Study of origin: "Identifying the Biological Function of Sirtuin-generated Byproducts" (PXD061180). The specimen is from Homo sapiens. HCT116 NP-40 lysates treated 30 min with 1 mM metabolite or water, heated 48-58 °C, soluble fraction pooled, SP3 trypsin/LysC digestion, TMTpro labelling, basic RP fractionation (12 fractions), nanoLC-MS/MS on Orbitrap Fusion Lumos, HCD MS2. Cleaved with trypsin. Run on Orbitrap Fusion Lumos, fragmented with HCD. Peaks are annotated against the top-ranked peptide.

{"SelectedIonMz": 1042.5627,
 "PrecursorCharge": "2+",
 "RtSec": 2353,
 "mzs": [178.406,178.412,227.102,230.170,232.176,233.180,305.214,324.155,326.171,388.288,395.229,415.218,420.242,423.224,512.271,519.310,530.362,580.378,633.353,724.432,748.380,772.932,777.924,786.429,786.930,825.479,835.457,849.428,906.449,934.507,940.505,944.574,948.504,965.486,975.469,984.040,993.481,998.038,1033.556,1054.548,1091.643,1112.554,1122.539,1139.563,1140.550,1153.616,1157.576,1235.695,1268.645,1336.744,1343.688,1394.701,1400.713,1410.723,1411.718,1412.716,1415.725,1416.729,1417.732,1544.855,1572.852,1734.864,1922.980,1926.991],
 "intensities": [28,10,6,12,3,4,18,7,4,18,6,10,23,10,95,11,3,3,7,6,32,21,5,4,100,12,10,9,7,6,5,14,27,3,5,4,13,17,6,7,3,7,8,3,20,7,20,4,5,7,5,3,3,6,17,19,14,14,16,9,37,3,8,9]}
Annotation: internal PE at 227.10 | intact tag at 305.21 | internal PPE at 324.16 | internal PEV at 326.17 | y4 at 415.22 | b1 at 420.24 | internal PPEV at 423.22 | y5 at 512.27 | b2 at 519.31 | internal K(tmtpro)P at 530.36 | internal FK(tmtpro) at 580.38 | b3 at 633.35 | internal GSFK(tmtpro) at 724.43 | b4 at 748.38 | b9-H2O^2 at 777.92 | b9^2 at 786.93 | b10^2 at 835.46 | b5 at 849.43 | b6 at 906.45 | y6 at 944.57 | b12^2 at 948.50 | a7 at 965.49 | b7-H2O at 975.47 | b7 at 993.48 | b13^2 at 998.04 | parent-H2O^2 at 1033.56 | y7 at 1091.64 | a8 at 1112.55 | b8-H2O at 1122.54 | b8 at 1140.55 | y9 at 1235.70 | y10 at 1336.74 | a9 at 1544.86 | b9 at 1572.85
Proposed peptides: {"(tmtpro)-DVNDTGSFK(tmtpro)PPEVA": "99%"}
Modified residues: a TMTpro tag on the N-terminus and a TMTpro tag on K9
Formula: C80[13C]14H148N18[15N]4O30
Theoretical neutral mass: 2083.1083 Da
Precursor error: +1.2 ppm
Matched intensity: 65%
Bonds covered: 12 of 13
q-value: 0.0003
From protein: Tight junction protein 1 (TJP1, Q07157)
Species: Homo sapiens
Observed mass: 2083.111 Da
Specificity: one end was not made by the enzyme